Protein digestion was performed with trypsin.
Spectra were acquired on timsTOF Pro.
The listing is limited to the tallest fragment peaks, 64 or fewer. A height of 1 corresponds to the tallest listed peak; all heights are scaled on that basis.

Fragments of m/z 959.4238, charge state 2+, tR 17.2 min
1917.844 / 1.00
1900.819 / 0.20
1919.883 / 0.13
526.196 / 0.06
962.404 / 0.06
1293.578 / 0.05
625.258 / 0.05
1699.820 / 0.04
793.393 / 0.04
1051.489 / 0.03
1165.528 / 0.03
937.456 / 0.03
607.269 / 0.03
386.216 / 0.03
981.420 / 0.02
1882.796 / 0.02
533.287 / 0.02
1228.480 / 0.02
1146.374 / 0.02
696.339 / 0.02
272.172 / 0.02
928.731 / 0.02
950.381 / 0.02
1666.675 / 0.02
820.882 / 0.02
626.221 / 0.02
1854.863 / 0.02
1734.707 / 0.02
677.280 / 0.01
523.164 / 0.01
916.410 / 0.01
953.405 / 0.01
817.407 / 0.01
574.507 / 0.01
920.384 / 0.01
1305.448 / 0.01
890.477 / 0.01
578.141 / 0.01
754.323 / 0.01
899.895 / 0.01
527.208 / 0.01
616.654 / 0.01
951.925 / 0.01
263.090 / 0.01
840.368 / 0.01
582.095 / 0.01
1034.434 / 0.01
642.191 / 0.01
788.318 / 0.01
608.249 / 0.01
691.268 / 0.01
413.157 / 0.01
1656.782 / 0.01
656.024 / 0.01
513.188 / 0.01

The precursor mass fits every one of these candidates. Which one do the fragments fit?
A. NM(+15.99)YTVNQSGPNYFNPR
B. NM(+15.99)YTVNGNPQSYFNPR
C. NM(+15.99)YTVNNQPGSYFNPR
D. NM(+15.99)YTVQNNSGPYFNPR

Best fit: D
b and y ions matched to peaks: 9 for A, 8 for B, 10 for C and 13 for D.

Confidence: firm
Fragment ions:
272.17 → y2+
386.22 → y3+
526.20 → b4+
533.29 → y4+
608.25 → b5-NH3+
625.26 → b5+
696.34 → y5+
793.39 → y6+
937.46 → y8+
981.42 → b8+
1051.49 → y9+
1165.53 → y10+
1293.58 → y11+
1656.78 → y14+
1917.84 → precursor+